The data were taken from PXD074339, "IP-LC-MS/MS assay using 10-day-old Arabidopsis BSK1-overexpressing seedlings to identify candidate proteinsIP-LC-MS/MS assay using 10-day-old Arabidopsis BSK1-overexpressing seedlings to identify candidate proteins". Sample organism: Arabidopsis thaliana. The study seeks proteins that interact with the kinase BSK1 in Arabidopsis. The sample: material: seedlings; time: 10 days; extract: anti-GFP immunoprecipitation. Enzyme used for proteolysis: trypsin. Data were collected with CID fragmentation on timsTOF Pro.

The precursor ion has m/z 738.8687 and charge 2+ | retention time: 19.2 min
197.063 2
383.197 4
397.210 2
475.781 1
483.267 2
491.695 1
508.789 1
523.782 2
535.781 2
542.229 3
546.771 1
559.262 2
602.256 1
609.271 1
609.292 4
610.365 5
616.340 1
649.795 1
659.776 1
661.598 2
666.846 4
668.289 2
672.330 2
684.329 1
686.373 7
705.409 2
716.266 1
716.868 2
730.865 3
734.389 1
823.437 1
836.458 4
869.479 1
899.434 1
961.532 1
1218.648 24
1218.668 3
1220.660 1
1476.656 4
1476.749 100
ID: [Carbamidomethyl]-SNPGEVVKPDSYK
How sure: 90%
Other possibilities: none found
Modified residues: carbamidomethylation on the N-terminus | Elemental formula: C64H101N17O23 | Calculated mass: 1475.7256 Da | Explained intensity: 71% | Bond coverage: 6 of 12 | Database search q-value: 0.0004
Ions assigned: 1476.75: precursor; 1218.65: y11; 383.20: internal-PGEV; 836.46: y7; 666.85: y12²⁺; 609.29: y5; 542.23: b5; 397.21: y3; 523.78: y9-H2O²⁺